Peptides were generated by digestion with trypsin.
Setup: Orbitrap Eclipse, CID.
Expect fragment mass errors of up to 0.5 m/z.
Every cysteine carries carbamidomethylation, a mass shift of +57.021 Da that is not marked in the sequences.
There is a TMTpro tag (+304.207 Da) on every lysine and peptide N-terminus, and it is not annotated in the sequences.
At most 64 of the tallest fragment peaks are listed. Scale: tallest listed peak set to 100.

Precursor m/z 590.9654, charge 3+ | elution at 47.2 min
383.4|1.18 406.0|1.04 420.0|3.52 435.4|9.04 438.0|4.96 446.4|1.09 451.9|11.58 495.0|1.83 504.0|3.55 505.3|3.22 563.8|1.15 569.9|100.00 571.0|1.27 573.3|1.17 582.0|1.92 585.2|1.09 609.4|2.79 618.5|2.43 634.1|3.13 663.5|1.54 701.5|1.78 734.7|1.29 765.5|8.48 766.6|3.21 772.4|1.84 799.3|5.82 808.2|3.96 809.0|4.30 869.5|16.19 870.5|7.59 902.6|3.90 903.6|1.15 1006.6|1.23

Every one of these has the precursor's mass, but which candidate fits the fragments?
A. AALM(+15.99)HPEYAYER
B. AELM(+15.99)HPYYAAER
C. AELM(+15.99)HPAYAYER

The answer is B. Per candidate, the matched b and y ions number 3 for A, 17 for B and 14 for C.

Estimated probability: 98%
Ions assigned:
869.5 → y7
451.9 → b5(2+)
435.4 → y7(2+)
765.5 → b4
870.5 → y7 M+1
902.6 → b5
504.0 → y8(2+)
505.3 → b2
766.6 → b4 M+1
634.1 → y10(2+)
609.4 → y5
618.5 → b3
772.4 → y6
903.6 → b5 M+1